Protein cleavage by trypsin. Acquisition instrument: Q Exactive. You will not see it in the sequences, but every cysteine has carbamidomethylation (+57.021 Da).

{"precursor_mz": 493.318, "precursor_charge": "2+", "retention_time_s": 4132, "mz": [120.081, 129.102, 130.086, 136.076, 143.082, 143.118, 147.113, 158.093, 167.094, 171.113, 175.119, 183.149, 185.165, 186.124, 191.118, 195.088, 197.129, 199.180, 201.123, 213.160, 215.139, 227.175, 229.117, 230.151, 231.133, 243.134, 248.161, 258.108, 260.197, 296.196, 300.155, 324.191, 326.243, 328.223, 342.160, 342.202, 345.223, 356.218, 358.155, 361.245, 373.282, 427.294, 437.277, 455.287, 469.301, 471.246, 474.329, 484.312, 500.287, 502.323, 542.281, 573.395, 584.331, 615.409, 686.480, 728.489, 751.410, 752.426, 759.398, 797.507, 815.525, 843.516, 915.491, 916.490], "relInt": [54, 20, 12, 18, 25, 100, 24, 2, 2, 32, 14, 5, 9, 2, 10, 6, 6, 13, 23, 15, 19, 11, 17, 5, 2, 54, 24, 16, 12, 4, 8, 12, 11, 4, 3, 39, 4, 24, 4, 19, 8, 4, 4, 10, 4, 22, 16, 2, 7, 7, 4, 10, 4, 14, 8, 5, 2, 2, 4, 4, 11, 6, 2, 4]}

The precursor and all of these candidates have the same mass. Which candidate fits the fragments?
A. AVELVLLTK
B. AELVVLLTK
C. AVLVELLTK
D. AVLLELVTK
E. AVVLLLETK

Candidate A: AVELVLLTK.

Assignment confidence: high, 99%
Annotation: 143.12 is a2 | 342.20 is internal VEL | 171.11 is b2 | 147.11 is y1 | 248.16 is y2 | 129.10 is y1-H2O | 361.25 is y3 | 474.33 is y4 | 130.09 is y1-NH3 | 324.19 is internal VEL-H2O | 326.24 is internal LVL | 815.53 is y7 | 455.29 is internal ELVL | 573.40 is y5 | 300.16 is b3 | 686.48 is y6 | 230.15 is y2-H2O | 427.29 is internal VLLT | 328.22 is internal LLT | 797.51 is y7-H2O | 231.13 is y2-NH3 | 484.31 is precursor-H2O²⁺